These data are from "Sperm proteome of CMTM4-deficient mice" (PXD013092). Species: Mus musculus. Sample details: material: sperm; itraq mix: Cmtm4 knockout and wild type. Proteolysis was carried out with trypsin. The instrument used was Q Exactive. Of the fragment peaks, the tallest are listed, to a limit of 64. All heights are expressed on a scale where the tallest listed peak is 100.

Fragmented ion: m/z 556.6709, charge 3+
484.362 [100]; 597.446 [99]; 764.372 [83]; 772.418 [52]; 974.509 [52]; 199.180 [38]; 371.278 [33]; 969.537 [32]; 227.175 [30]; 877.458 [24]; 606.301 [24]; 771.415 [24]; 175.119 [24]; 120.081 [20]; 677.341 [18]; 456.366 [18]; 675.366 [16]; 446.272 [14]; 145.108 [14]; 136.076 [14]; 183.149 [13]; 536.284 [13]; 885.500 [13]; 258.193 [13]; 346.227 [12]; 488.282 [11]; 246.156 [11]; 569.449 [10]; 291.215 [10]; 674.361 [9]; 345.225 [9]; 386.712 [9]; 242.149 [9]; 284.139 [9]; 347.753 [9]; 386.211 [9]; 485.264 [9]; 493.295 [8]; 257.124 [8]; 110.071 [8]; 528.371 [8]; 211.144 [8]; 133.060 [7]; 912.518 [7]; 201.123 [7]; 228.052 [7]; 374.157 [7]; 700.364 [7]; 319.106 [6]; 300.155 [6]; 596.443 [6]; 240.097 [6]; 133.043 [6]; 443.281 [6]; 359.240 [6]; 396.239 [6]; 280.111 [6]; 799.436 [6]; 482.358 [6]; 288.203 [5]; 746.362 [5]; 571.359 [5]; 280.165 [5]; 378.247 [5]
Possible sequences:
1) (itraq4)-LLLLPPLSAC(cam)SALR (prob. 0.99)
Formula: C73[13C]3H134N19[15N]O19S
Monoisotopic mass: 1666.9926 Da
Precursor error: -1.0 ppm
Backbone bonds with an ion: 13 of 13
Taxon: Mus musculus
Stretches of unproven order: none
Identified fragments:
y1+ 175.119
y2+ 288.203
y3+ 359.240
y4+ 446.272
y5+ 606.301
y6+ 677.341
y7+ 764.372
y8+ 877.458
y9+ 974.509
y10++ 536.284
b1+ 258.193
b2+ 371.278
b3+ 484.362
b4+ 597.446
y7-H2O+ 746.362
a3+ 456.366
a4+ 569.449
int LP-CO 183.149
int LL-CO 199.180
int LS 201.123
int LP 211.144
int LL 227.175
int SAC(cam) 319.106
imm C(cam) 133.043
tag ion 145.108